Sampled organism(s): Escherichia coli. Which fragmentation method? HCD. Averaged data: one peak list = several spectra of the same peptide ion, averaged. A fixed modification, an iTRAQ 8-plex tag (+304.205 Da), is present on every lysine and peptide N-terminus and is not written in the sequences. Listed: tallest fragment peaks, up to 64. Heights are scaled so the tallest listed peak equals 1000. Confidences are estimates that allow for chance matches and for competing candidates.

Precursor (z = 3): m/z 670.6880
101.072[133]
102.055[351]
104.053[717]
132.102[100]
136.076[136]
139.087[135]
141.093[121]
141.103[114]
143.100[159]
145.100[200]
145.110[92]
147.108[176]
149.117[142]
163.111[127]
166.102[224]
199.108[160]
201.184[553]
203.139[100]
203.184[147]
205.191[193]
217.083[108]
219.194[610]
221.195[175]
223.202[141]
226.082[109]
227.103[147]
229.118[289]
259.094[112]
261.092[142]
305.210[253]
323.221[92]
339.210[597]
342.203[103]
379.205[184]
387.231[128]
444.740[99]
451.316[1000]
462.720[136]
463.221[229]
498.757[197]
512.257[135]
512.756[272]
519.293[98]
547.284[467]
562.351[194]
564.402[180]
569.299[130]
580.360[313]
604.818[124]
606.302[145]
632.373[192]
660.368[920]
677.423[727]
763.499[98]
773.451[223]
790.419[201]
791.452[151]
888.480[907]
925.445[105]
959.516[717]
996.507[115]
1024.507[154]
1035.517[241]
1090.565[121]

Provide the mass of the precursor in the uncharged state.
Subtract 1.00728 from the m/z and multiply the result by 3: 2009.042 Da.

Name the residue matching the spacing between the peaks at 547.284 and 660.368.
Taking the difference yields 113.084, in agreement with leucine or isoleucine (L/I), residue mass 113.084.

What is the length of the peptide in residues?
Residue count: 12.

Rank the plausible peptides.
E(-18.01)MLLDAMENPEK
Posterior probability: 0.99

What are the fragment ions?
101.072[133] n/a
102.055[351] E immonium
104.053[717] M immonium
132.102[100] n/a
136.076[136] n/a
139.087[135] n/a
141.093[121] n/a
141.103[114] n/a
143.100[159] n/a
145.100[200] n/a
145.110[92] n/a
147.108[176] n/a
149.117[142] n/a
163.111[127] n/a
166.102[224] n/a
199.108[160] internal-PE-CO
201.184[553] n/a
203.139[100] n/a
203.184[147] n/a
205.191[193] n/a
217.083[108] n/a
219.194[610] n/a
221.195[175] n/a
223.202[141] n/a
226.082[109] n/a
227.103[147] internal-PE
229.118[289] internal-LD
259.094[112] n/a
261.092[142] internal-ME
305.210[253] tag ion
323.221[92] n/a
339.210[597] y3^2
342.203[103] internal-LLD
379.205[184] n/a
387.231[128] n/a
444.740[99] n/a
451.316[1000] y1
462.720[136] n/a
463.221[229] n/a
498.757[197] n/a
512.257[135] n/a
512.756[272] n/a
519.293[98] a2
547.284[467] b2
562.351[194] y2-H2O
564.402[180] n/a
569.299[130] n/a
580.360[313] y2
604.818[124] n/a
606.302[145] n/a
632.373[192] a3
660.368[920] b3
677.423[727] n/a
763.499[98] n/a
773.451[223] b4
790.419[201] n/a
791.452[151] y4
888.480[907] b5
925.445[105] n/a
959.516[717] b6
996.507[115] n/a
1024.507[154] n/a
1035.517[241] n/a
1090.565[121] b7